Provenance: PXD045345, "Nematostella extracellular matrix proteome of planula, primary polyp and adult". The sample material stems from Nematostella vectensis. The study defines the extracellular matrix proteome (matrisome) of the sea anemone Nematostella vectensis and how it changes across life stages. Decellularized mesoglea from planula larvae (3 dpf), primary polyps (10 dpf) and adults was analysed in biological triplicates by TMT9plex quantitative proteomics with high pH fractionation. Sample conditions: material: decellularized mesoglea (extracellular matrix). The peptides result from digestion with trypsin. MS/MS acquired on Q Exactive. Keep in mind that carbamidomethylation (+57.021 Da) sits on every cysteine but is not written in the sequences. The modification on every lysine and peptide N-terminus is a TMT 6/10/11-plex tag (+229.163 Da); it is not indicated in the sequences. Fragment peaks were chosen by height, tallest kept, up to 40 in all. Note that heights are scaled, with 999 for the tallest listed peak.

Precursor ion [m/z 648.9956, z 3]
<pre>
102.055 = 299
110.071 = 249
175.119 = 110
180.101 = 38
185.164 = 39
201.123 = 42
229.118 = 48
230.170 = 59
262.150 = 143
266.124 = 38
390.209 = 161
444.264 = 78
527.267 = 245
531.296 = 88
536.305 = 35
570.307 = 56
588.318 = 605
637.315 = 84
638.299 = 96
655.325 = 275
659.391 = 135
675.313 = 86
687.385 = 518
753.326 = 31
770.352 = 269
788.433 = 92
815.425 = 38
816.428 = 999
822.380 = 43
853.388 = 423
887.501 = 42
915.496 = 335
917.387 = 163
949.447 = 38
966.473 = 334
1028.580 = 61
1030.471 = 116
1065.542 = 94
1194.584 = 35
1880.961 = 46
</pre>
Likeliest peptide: DVSGVEVLM[Oxidation]DQHQSR
Conf.: high
Lower-ranked matches: nothing close
Cleavages seen: 13 of 14
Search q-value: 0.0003
Neutral mass: 1943.965 Da
Identified fragments:
y1 +R 175.119
y2 +S 262.150
y3 +Q 390.209
y4 +H 527.267
y5 +Q 655.325
y6 +D 770.352
y7 +M[Oxidation] 917.387
y8 +L 1030.471
b2 +DV 444.264
b3 +S 531.296
b4 +G 588.318
b5 +V 687.385
b6 +E 816.428
b7 +V 915.496
b8 +L 1028.580
y5-H2O 637.315
y5-NH3 638.299
y6-NH3 753.326
y7-CH4SO 853.388
y8-CH4SO 966.473
y9-CH4SO 1065.542
y10-CH4SO 1194.584
b4-H2O 570.307
a5 659.391
a6 788.433
a7 887.501
int. VE-CO 201.123
int. VE 229.118
int. QH 266.124
imm. E 102.055
imm. H 110.071
intact tag 230.170